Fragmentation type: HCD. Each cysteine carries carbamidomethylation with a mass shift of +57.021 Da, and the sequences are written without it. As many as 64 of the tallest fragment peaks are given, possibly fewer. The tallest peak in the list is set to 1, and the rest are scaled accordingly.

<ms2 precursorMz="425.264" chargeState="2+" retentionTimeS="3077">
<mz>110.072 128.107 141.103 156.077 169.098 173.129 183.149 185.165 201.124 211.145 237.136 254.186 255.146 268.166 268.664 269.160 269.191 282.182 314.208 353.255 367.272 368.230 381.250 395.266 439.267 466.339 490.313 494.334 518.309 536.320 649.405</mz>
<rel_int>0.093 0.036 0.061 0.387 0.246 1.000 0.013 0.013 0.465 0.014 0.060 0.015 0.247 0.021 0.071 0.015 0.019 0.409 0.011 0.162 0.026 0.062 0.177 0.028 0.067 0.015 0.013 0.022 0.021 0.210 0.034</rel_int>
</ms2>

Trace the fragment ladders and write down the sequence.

From precursor m/z 425.264 and charge 2+, the neutral mass comes to 848.513 Da.

Here is the y series, read from the C-terminus and starting from water plus a proton (19.018):
y1 156.077: +137.059 = H
y2 255.146: +99.069 = V
y3 368.230: +113.084 = L/I
y4 439.267: +71.037 = A
y5 536.320: +97.053 = P
y6 649.405: +113.085 = L/I
Step from the last y ion to MH+: 200.12 = a mass that would fit L/I + S, or T + V

Reading the b ions from the N-terminus, with a proton (1.007) as the start:
b2 201.124: +200.117 = a mass that would fit L/I + S, or T + V
b3 314.208: +113.084 = L/I

These steps get as far as [gap 200.117]LPALVH, leaving the gaps open. Any L could be I.

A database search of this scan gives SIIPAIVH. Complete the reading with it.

200.117: SI, 200.116 by calculation
Its calculated mass is 848.512 Da, and the precursor gives 848.513.

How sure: very strong
Fragment ions: 110.072 -> immonium H | 141.103 -> int(PA-CO) | 156.077 -> y1 | 169.098 -> int(PA) | 173.129 -> a2 | 183.149 -> int(IP-CO) | 201.124 -> b2 | 211.145 -> int(IP) | 237.136 -> y2-H2O | 255.146 -> y2 | 268.664 -> y5^2 | 282.182 -> int(IPA) | 314.208 -> b3 | 368.230 -> y3 | 381.250 -> int(PAIV) | 395.266 -> int(IIPA) | 439.267 -> y4 | 536.320 -> y5 | 649.405 -> y6